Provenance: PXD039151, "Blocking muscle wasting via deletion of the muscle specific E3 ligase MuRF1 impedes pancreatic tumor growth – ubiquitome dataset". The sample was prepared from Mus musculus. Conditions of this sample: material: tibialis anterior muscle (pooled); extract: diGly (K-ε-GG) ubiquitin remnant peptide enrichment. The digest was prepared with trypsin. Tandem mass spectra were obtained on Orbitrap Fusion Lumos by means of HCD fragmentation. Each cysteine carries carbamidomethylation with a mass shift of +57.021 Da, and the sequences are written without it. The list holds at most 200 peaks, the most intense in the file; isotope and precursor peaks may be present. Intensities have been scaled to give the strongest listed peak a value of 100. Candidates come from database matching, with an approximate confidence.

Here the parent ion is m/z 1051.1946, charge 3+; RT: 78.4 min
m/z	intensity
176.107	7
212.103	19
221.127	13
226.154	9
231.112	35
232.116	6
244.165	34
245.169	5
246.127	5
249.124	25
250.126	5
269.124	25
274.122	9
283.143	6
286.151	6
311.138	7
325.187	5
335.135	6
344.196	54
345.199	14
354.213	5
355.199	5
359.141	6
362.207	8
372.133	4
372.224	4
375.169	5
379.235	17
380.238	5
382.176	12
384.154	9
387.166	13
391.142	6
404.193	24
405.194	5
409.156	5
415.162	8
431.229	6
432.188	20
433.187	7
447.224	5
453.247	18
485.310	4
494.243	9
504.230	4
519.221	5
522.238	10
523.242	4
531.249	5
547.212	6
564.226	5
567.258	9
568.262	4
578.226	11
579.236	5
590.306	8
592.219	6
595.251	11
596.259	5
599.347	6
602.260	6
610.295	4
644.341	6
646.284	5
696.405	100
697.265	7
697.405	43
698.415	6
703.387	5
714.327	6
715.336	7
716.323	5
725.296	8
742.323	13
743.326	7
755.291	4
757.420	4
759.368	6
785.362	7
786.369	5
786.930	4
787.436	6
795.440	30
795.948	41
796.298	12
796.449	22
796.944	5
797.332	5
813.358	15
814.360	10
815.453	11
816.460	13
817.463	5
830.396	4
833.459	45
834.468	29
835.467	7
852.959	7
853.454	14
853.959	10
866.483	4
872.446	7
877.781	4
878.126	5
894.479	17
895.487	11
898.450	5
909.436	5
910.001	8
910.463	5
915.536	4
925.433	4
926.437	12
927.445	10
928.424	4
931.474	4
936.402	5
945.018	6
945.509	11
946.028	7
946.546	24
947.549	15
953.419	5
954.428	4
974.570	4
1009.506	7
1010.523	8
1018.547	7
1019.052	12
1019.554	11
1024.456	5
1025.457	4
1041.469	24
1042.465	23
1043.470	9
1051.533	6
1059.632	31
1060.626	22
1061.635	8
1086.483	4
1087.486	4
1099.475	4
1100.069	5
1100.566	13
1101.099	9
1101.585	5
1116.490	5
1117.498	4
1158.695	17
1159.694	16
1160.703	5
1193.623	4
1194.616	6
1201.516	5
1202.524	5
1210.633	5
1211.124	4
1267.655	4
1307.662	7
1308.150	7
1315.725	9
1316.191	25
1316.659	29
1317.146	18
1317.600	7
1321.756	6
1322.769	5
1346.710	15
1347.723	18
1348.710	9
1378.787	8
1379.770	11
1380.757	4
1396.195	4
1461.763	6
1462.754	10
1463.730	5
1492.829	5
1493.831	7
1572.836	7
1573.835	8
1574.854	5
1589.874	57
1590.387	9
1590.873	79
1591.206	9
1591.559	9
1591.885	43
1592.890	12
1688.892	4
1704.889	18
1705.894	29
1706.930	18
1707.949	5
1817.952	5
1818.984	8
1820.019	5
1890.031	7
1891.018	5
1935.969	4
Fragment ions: 244.165 = y2, 372.224 = y3, 485.310 = y4, 599.347 = y5, 696.405 = y6, 833.459 = y7, 946.546 = y8, 1059.632 = y9, 1158.695 = y10, 1321.756 = y11, 1378.787 = y12, 1492.829 = y13, 1589.874 = y14, 795.440 = y14++, 1704.889 = y15, 852.959 = y15++, 945.018 = y17++, 1018.547 = y18++, 1100.069 = y19++, 249.124 = b2, 362.207 = b3, 522.238 = b4, 953.419 = b8, 1116.490 = b9, 226.154 = y2-H2O, 354.213 = y3-H2O, 355.199 = y3-NH3, 1572.836 = y14-NH3, 786.930 = y14-NH3++, 231.112 = b2-H2O, 344.196 = b3-H2O, 504.230 = b4-H2O, 936.402 = b8-NH3, 221.127 = a2, 494.243 = a4, 269.124 = int(PNG), 325.187 = int(PNL), 335.135 = int(NGY), 372.133 = int(CPN), 375.169 = int(TLC), 382.176 = int(YFA), 384.154 = int(GYY), 432.188 = int(PNGY), 447.224 = int(FAID), 453.247 = int(PNLQ), 595.251 = int(PNGYY), 644.341 = int(PNGYVL), 742.323 = int(PNGYYF), 232.116 = b2-H2O M+1, 245.169 = y2 M+1, 250.126 = b2 M+1, 345.199 = b3-H2O M+1, 523.242 = b4 M+1, 596.259 = int(PNGYY) M+1, 697.405 = y6 M+1, 698.415 = y6 M+2, 743.326 = int(PNGYYF) M+1, 787.436 = y14-NH3++ M+1, 795.948 = y14++ M+1, 796.449 = y14++ M+2, 796.944 = y14++ M+3, 834.468 = y7 M+1, 835.467 = y7 M+2, 853.454 = y15++ M+1, 853.959 = y15++ M+2, 947.549 = y8 M+1, 954.428 = b8 M+1, 1019.052 = y18++ M+1, 1019.554 = y18++ M+2, 1060.626 = y9 M+1, 1061.635 = y9 M+2, 1117.498 = b9 M+1, 1159.694 = y10 M+1, 1160.703 = y10 M+2, 1322.769 = y11 M+1, 1493.831 = y13 M+1, 1573.835 = y14-NH3 M+1, 1590.873 = y14 M+1, 1591.885 = y14 M+2, 1592.890 = y14 M+3, 1705.894 = y15 M+1
Assignment: FTLCPNGYYFAIDPNGYVLLHPNLQPK (99%)
Modified residues: only the fixed ones | Formula: C149H215N35O39S | Monoisotopic mass: 3150.5637 Da | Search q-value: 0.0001 | From protein: Voltage-dependent calcium channel subunit alpha-2/delta-1 (Cacna2d1, O08532) | Position in protein: 504-530 | Observed mass: 3150.562 Da